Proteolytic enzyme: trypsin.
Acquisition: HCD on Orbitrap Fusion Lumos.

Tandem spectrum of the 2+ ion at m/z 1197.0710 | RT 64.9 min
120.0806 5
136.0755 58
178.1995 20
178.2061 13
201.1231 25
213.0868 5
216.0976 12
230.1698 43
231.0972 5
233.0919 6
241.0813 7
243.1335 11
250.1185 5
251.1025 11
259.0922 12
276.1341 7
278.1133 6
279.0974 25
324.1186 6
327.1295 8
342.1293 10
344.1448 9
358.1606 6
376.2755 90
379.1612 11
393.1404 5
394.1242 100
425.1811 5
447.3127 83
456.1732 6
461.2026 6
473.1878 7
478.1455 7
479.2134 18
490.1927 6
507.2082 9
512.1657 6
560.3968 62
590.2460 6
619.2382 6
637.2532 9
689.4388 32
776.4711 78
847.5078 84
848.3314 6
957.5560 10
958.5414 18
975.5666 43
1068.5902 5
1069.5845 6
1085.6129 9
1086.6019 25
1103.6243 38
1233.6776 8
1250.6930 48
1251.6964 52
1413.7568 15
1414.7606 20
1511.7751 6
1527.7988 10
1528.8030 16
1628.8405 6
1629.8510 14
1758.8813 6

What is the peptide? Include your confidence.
{"YDDIEETNYFQQASELAK[+229.1629]": "near certain"}

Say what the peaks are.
{"F immonium": 120.0806, "Y immonium": 136.0755, "internal ET-H2O": 213.0868, "internal TN": 216.0976, "tag ion": 230.1698, "internal ET": 231.0972, "internal EE-H2O": 241.0813, "internal IE": 243.1335, "internal NY-CO": 250.1185, "a2": 251.1025, "internal EE": 259.0922, "internal FQ": 276.1341, "internal NY": 278.1133, "b2": 279.0974, "internal DDI": 344.1448, "internal DIE": 358.1606, "y1": 376.2755, "internal TNY": 379.1612, "b3": 394.1242, "internal NYF": 425.1811, "y2": 447.3127, "internal DDIE": 473.1878, "a4": 479.2134, "b4": 507.2082, "y3": 560.3968, "y4": 689.4388, "y5": 776.4711, "y6": 847.5078, "b7-H2O": 848.3314, "y7-H2O": 957.5560, "y7-NH3": 958.5414, "y7": 975.5666, "y8-H2O": 1085.6129, "y8-NH3": 1086.6019, "y8": 1103.6243, "y9-NH3": 1233.6776, "y9": 1250.6930, "y9 isotope": 1251.6964, "y10": 1413.7568, "y10 isotope": 1414.7606, "y11": 1527.7988, "y11 isotope": 1528.8030, "y12": 1628.8405}

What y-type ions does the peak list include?
y1, y2, y3, y4, y5, y6, y7, y8, y9, y10, y11 and y12.

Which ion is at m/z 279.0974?
The identity of the m/z 279.0974 peak is b2: the first 2 residues (YD), charge 1+.

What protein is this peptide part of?
NADH-ubiquinone oxidoreductase 75 kDa subunit, mitochondrial (Ndufs1, Q91VD9), residues 656 to 673.